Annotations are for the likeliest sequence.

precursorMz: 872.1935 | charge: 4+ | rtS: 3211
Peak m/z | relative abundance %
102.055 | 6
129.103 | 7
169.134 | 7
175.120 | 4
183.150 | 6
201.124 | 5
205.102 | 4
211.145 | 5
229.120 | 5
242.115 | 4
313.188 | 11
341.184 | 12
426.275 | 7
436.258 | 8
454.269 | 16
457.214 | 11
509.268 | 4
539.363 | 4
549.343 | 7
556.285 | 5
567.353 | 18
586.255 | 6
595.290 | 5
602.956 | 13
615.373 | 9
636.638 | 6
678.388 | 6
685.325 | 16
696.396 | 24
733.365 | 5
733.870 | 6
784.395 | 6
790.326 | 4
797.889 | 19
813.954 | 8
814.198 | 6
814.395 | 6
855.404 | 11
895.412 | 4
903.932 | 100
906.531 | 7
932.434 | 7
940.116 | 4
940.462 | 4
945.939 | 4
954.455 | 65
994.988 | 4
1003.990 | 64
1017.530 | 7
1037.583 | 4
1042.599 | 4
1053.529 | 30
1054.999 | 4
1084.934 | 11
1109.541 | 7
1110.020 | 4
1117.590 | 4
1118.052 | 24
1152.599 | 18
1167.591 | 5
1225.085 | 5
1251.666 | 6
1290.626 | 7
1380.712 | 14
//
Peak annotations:
  175.120 y1 +R
  615.373 y5
  1017.530 y9
  509.268 y9++
  595.290 y11++ +GD
  733.365 y13++ +YL
  797.889 y14++ +E
  855.404 y15++ +D
  903.932 y16++ +P
  602.956 y16+++
  954.455 y17++ +T
  636.638 y17+++
  1003.990 y18++ +V
  1053.529 y19++ +V
  1118.052 y20++ +E
  1167.591 y21++ +V
  1225.085 y22++ +D
  1290.626 y23++ +M
  242.115 b3 +SGP
  341.184 b4 +V
  454.269 b5 +L
  567.353 b6 +L
  696.396 b7 +E
  906.531 b9 +PI
  1037.583 b10 +M
  1152.599 b11 +D
  1251.666 b12 +V
  1380.712 b13 +E
  895.412 y16-NH3++
  945.939 y17-NH3++
  994.988 y18-H2O++
  1109.541 y20-NH3++
  436.258 b5-H2O
  549.343 b6-H2O
  678.388 b7-H2O
  313.188 a4
  426.275 a5
  183.150 internal-PI-CO
  201.124 internal-VT
  211.145 internal-PI
  229.120 internal-VE
  457.214 internal-PIMD
  556.285 internal-PIMDV
  685.325 internal-PIMDVE
  102.055 imm. E
  733.870 y13++ M+1
Best candidate: SGPVLLEPIMDVEVVTPDEYLGDVMGDLNGRR [near certain, 99%]
Calculated mass: 3484.7218 Da
Precursor mass error: +6.6 ppm
Explained intensity: 86%
Bonds covered: 20 of 31
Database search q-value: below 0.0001
Protein match: Elongation factor G (fusA, Q72CI3)
Protein positions: 596-627
Organism: Nitratidesulfovibrio vulgaris
Observed mass: 3484.745 Da

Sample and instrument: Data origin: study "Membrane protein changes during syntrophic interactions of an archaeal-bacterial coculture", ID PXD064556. The study covers Nitratidesulfovibrio vulgaris str. Hildenborough and Methanococcus maripaludis S2. The proteins had been digested by trypsin. The instrument in this experiment was Orbitrap Exploris 480; ions were fragmented by HCD.